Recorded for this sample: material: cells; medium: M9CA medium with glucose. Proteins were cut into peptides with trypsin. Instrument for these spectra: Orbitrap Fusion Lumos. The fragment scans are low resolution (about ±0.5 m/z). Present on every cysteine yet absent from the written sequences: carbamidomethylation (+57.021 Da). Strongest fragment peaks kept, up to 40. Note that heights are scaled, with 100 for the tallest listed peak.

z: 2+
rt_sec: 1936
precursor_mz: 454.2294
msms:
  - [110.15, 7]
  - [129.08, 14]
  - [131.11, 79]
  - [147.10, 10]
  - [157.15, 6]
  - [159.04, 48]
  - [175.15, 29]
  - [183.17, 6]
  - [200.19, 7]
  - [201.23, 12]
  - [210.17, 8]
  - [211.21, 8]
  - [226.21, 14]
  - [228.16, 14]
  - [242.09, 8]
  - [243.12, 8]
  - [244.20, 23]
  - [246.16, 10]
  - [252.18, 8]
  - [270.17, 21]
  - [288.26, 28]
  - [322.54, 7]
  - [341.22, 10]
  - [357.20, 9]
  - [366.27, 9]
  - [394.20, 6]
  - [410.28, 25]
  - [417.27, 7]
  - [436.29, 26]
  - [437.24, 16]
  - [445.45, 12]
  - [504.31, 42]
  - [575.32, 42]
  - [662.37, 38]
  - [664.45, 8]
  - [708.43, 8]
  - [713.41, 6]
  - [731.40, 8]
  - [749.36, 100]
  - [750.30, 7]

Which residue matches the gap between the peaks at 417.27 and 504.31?
The gap comes to 87.04. The residue that fits is serine (S), residue mass 87.03.

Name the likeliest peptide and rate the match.
SASSASEIR [0.99]

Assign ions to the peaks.
131.11 (a2), 157.15 (y1-18), 159.04 (b2), 175.15 (y1), 228.16 (b3-18), 246.16 (b3), 270.17 (y2-18), 288.26 (y2), 417.27 (y3), 445.45 (parent-18(2+)), 504.31 (y4), 575.32 (y5), 662.37 (y6), 731.40 (y7-18), 749.36 (y7), 750.30 (y7+i)

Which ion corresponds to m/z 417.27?
Identity of m/z 417.27: y3 - the last 3 residues (EIR), charge 1+.

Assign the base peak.
Identity of m/z 749.36: y7 - the last 7 residues (SSASEIR), charge 1+.

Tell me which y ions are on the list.
y1, y2, y3, y4, y5, y6 and y7.

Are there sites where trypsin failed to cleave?
Missed sites: 0.